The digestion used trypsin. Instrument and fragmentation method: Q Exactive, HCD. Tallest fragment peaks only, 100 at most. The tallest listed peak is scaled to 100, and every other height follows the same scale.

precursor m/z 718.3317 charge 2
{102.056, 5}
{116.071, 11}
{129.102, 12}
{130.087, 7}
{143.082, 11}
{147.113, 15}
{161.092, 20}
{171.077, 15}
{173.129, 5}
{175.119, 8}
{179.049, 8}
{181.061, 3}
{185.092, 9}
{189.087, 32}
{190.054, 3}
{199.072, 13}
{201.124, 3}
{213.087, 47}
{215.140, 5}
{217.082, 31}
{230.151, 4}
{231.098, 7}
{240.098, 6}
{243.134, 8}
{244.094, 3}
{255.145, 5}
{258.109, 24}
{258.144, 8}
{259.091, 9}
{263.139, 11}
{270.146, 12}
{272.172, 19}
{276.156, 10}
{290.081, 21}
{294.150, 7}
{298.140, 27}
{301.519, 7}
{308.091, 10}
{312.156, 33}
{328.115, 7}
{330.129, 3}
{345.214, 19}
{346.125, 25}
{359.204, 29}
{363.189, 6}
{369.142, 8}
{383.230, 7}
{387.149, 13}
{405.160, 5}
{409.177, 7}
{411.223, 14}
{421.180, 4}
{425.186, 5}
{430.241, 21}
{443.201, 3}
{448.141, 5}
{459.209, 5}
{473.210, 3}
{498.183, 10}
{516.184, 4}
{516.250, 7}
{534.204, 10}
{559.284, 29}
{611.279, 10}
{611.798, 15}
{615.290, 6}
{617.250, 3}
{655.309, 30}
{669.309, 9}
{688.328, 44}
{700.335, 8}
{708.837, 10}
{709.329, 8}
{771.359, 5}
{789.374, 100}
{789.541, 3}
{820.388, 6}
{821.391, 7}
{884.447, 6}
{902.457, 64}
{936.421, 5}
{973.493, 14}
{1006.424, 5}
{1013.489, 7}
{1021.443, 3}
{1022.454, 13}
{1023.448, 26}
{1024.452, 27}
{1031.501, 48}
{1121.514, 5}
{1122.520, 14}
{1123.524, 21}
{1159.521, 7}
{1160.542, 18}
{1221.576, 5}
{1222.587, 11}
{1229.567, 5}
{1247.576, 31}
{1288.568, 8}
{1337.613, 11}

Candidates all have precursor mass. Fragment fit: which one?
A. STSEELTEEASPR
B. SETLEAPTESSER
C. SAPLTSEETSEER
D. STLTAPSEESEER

(A)
Matches (b and y ions) = 16 for A, 2 for B, 1 for C and 3 for D.

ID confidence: very high, 99%
Fragment assignments: y7+ (789.37) | y8+ (902.46) | y9+ (1031.50) | int(TE-H2O) (213.09) | y6+ (688.33) | b2+ (189.09) | y11+ (1247.58) | int(SE) (217.08) | y5+ (559.28) | y3+ (359.20) | int(SEE) (346.13) | b3-H2O+ (258.11) | y4+ (430.24) | a2+ (161.09) | y2+ (272.17) | y10+ (1160.54) | b2-H2O+ (171.08) | b4-H2O+ (387.15) | int(SE-H2O) (199.07) | b5+ (534.20) | int(EE) (259.09) | int(SP) (185.09) | y1+ (175.12) | int(EL) (243.13) | parent-H2O++ (709.33) | int(SEE-H2O) (328.12) | y9++ (516.25) | int(TE) (231.10) | y9-H2O+ (1013.49) | y11-H2O++ (615.29) | y8-H2O+ (884.45) | Imm-E (102.06) | y2-NH3+ (255.15) | int(SEEL) (459.21) | b4+ (405.16) | y11-H2O+ (1229.57) | y7-H2O+ (771.36) | b9+ (1006.42) | int(LT) (215.14) | int(EEA) (330.13)